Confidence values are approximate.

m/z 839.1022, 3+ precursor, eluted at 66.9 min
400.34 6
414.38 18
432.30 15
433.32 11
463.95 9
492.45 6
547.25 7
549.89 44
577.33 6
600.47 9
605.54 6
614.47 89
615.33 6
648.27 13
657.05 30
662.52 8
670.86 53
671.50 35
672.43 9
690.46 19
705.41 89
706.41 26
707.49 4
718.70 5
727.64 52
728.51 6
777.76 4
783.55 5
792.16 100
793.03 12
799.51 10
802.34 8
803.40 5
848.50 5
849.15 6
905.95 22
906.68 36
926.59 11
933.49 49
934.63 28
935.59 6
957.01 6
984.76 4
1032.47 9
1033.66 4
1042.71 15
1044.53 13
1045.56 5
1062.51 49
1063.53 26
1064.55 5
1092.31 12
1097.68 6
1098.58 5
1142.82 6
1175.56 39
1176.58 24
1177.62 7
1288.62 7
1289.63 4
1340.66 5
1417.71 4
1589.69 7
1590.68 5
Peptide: [iTRAQ8plex]-QGSLHVGDEILEIN[Deamidated]GTDVTGR, very strong, 98%
Molecular formula: C99[13C]7H175N30[15N]O39; Calculated monoisotopic mass: 2514.2869 Da; Share of listed intensity explained: 75%; Bond coverage: 17 of 20; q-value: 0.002; Observed mass: 2514.285 Da
Explained peaks:
b(5)++: 414.38
y(4)+: 432.30
b(6)++: 463.95
b(7)++: 492.45
y(5)+: 547.25
b(8)++: 549.89
b(3)+: 577.33
b(9)++: 614.47
y(6)+: 648.27
b(10)++: 670.86
b(4)+: 690.46
y(7)+: 705.41
y(7)+ iso1: 706.41
b(11)++: 727.64
b(12)++: 792.16
a(5)+: 799.51
y(8)-H2O+: 802.34
b(13)++: 848.50
b(14)++: 905.95
b(6)+: 926.59
y(9)+: 933.49
b(17)++: 1042.71
y(10)-H2O+: 1044.53
y(10)-H2O+ iso1: 1045.56
y(10)+: 1062.51
y(10)+ iso1: 1063.53
b(18)++: 1092.31
b(19)++: 1142.82
y(11)+: 1175.56
y(11)+ iso1: 1176.58
y(12)+: 1288.62
y(12)+ iso1: 1289.63
b(10)+: 1340.66
y(13)+: 1417.71
y(15)+: 1589.69
y(15)+ iso1: 1590.68

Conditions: Organism of origin: Rattus rattus. Sample details: material: INS-1E insulinoma cells; strain: INS-1E. The digest was prepared with trypsin. Which instrument and fragmentation? LTQ Orbitrap Velos and CID. Fragment m/z values are accurate only to about 0.5.